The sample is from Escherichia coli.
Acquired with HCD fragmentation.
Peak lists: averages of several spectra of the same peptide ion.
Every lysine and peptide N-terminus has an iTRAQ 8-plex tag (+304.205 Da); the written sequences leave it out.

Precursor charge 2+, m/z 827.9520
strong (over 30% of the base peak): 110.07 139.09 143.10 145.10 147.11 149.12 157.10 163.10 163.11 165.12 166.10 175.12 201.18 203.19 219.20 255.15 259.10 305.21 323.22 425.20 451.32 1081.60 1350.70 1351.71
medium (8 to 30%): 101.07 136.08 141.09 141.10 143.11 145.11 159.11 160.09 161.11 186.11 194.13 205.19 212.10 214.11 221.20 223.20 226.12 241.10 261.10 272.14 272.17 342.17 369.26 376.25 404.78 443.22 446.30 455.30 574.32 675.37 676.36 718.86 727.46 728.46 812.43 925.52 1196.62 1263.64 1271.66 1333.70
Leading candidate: PGDGVIHSWLNR - firm, 99%
Mods: only the fixed ones
Monoisotopic mass: 1653.8894 Da
Explained intensity: 18%
From protein: Aconitate hydratase B (acnB, P36683)
Order taken from the database: P1-G2, G4-V5, S8-N11
Fragment assignments: immonium H 110.07; y_1 175.12; y_9 1081.60; tag ion 305.21; y_5 675.37; y_6 812.43; y_5 M+1 676.36; y_7 925.52; b_3 574.32; y_2-NH3 272.14; y_10 1196.62